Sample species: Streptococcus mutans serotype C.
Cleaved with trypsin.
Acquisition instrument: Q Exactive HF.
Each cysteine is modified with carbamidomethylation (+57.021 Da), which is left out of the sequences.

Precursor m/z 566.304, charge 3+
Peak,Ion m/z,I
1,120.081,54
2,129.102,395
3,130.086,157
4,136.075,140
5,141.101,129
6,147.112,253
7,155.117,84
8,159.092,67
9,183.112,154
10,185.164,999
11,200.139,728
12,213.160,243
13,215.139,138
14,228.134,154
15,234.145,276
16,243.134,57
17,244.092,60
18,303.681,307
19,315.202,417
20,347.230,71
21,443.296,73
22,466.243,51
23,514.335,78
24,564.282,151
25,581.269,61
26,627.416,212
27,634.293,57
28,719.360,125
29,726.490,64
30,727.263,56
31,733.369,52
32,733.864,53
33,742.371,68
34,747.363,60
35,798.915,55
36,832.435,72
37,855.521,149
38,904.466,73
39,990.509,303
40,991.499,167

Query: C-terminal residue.
Lysine, i.e. K.

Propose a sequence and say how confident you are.
1) NIQGDQWEVLAKPAK (confident, 99%)

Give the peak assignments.
129.102 -> y1-H2O+; 130.086 -> y1-NH3+; 147.112 -> y1+; 159.092 -> Imm-W; 200.139 -> a2+; 228.134 -> b2+; 315.202 -> y3+; 443.296 -> y4+; 514.335 -> y5+; 627.416 -> y6+; 726.490 -> y7+; 855.521 -> y8+

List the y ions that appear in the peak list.
y1, y3, y4, y5, y6, y7 and y8.